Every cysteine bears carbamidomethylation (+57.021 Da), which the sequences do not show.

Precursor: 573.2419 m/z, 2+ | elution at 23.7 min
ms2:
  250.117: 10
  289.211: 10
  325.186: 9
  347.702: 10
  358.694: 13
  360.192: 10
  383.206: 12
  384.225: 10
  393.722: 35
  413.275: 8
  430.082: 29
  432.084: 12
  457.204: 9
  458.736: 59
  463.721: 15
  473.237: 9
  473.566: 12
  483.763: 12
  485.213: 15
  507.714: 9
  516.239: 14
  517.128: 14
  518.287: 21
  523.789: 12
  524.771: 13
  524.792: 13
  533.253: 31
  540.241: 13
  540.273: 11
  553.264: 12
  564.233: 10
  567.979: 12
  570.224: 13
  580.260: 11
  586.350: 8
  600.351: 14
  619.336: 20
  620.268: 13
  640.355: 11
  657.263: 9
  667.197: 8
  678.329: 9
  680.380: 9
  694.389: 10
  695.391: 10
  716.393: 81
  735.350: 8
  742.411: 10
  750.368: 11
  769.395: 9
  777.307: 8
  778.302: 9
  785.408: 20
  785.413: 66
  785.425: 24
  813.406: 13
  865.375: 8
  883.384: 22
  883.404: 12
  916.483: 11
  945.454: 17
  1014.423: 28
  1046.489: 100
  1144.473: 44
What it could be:
#1 MMS(ph)PTGSNLK, 0.99
Modified residues: phosphorylation on S3
Chemical formula: C43H77N12O18PS2
Precursor mass error: +3.0 ppm
Share of listed intensity explained: 28%
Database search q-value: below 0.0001
Protein: Zinc finger FYVE domain-containing protein 16 (ZFYVE16, Q7Z3T8)
Species: Homo sapiens
Precursor neutral mass: 1144.469 Da
Fragment assignments:
- y7 2+, 358.694
- b3, 430.082
- y9 2+, 507.714
- y5, 518.287
- precursor-H2O 2+, 564.233
- y6, 619.336
- b6-H2O, 667.197
- y7, 716.393
- y8-H3PO4, 785.413
- y8-H2O, 865.375
- y8, 883.384
- y9, 1014.423

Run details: Taxon: Homo sapiens. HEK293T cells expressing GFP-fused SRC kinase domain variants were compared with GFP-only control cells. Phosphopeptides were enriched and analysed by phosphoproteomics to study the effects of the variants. Sample conditions: strain: HEK293T; material: cell lysate; extract: TiO2 phosphopeptide enrichment; genotype: GFP only (control). Digest: trypsin.